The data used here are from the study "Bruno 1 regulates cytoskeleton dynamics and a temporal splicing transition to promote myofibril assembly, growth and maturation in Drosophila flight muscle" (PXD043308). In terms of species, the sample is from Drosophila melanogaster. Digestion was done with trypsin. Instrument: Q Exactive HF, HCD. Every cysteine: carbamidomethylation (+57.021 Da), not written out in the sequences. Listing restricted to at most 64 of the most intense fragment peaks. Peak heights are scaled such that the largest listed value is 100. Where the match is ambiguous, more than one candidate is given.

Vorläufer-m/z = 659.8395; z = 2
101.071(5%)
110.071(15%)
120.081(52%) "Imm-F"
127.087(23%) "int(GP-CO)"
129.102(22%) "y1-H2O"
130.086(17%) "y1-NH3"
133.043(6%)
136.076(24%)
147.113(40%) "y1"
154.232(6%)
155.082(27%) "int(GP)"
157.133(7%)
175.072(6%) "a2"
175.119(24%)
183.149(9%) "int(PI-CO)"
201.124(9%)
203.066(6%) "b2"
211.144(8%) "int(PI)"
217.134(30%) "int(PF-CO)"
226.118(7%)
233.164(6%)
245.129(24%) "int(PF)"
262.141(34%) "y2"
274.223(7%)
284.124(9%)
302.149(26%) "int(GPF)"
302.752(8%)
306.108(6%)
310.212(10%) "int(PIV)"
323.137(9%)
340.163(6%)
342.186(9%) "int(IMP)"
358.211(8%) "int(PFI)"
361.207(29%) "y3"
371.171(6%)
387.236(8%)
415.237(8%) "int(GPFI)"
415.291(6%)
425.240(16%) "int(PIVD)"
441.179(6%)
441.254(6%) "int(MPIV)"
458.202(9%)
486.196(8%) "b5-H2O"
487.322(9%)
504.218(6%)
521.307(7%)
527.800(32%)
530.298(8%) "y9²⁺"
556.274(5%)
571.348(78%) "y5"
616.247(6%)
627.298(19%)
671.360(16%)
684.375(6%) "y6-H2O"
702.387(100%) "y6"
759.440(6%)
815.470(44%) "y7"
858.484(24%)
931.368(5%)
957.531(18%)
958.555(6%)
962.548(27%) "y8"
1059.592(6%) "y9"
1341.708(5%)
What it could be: {"SDGPFIMPIVDK": 0.99}
PTMs: none
Explained intensity: 66%
Backbone bonds with an ion: 9 of 11
Protein match: Elongation factor 1 alpha-like factor (eRF3, P91944)
Stretches of unproven order: S1-D2, P8-I9